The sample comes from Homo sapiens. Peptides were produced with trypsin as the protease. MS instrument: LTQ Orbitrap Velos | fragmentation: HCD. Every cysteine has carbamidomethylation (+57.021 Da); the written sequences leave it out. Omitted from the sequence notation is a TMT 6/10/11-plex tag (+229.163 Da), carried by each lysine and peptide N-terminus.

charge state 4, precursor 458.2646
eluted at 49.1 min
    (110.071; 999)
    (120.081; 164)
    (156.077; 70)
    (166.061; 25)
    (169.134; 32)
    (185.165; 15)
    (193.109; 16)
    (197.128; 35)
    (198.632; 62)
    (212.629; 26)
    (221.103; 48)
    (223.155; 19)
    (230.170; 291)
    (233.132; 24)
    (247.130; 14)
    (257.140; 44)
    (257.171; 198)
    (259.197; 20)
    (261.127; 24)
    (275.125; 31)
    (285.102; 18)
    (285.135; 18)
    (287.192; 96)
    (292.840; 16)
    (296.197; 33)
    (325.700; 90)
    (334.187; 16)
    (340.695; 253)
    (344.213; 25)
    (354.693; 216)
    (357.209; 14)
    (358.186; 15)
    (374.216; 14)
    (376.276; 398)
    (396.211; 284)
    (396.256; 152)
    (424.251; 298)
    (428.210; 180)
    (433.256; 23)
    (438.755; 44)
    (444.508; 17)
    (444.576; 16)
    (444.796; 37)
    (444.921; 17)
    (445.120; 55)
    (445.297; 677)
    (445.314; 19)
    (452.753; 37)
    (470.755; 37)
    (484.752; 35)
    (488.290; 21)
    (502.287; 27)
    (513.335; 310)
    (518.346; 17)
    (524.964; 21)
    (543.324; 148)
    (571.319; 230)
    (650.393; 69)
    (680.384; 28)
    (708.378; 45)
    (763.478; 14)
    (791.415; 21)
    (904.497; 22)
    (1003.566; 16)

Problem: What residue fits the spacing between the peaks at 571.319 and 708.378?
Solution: Gap 137.059: histidine (H), residue mass 137.059.

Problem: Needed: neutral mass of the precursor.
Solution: Subtract 1.00728 from the m/z and multiply the result by 4: 1829.029 Da.

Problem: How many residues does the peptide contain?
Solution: Residues: 11.

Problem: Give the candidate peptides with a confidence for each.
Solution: {"GHFHM[+15.9949]IVIHHK": "99%"}

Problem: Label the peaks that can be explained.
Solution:
  110.071 imm H
  120.081 imm F
  212.629 b_2(2+)
  230.170 tag ion
  233.132 int M[+15.9949]I-28
  247.130 int HH-28
  257.140 int HF-28
  257.171 y_2(2+)
  259.197 a_1
  261.127 int M[+15.9949]I
  275.125 int HH
  285.102 int HM[+15.9949]
  285.135 int HF
  287.192 b_1
  325.700 y_3(2+)
  354.693 b_4(2+)
  376.276 y_1
  396.256 a_2
  424.251 b_2
  428.210 b_5(2+)
  484.752 b_6(2+)
  513.335 y_2
  543.324 a_3
  571.319 b_3
  650.393 y_3
  680.384 a_4
  708.378 b_4
  763.478 y_4
  791.415 b_5-64
  904.497 b_6-64
  1003.566 b_7-64

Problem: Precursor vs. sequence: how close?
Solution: Calculated m/z: 458.2645; error: +0.2 ppm.

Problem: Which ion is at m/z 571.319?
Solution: The ion observed at m/z 571.319 is b_3. It represents the first 3 residues (GHF), charge 1+.

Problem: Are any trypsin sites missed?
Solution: Missed cleavages: none.

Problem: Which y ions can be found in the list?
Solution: y1, y2, y3 and y4.